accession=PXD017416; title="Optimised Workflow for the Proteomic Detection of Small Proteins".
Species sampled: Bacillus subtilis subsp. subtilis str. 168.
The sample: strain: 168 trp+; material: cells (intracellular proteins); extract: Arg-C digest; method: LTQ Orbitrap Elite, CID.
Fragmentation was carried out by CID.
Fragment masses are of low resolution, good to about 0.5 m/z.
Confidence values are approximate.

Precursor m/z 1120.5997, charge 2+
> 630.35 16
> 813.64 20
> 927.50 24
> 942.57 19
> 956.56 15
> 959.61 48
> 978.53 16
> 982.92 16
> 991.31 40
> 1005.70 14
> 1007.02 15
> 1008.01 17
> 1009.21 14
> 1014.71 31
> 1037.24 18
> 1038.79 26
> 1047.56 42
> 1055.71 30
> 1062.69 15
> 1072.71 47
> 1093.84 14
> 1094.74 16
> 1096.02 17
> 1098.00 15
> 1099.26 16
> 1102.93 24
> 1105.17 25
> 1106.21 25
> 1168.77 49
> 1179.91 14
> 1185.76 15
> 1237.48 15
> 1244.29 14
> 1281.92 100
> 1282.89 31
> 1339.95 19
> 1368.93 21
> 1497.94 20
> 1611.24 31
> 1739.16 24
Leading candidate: LVLSKEGAEQIISEIQNQLQ, probability 0.99
PTMs: none
Elemental formula: C97H166N26O34
Mass error: -9.4 ppm
Bonds covered: 11 of 19
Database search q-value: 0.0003
Species: Bacillus subtilis
Measured neutral mass: 2239.185 Da
Labelled peaks: 630.35 y5 | 959.61 y8 | 1072.71 y9 | 1185.76 y10 | 1014.71 y18^2+ | 927.50 b9 | 1055.71 b10 | 1168.77 b11 | 1281.92 b12 | 1368.93 b13 | 1497.94 b14 | 1739.16 b16 | 991.31 b18^2+ | 1047.56 b19^2+ | 942.57 y8-NH3 | 1005.70 y18-H2O^2+ | 1282.89 b12 iso1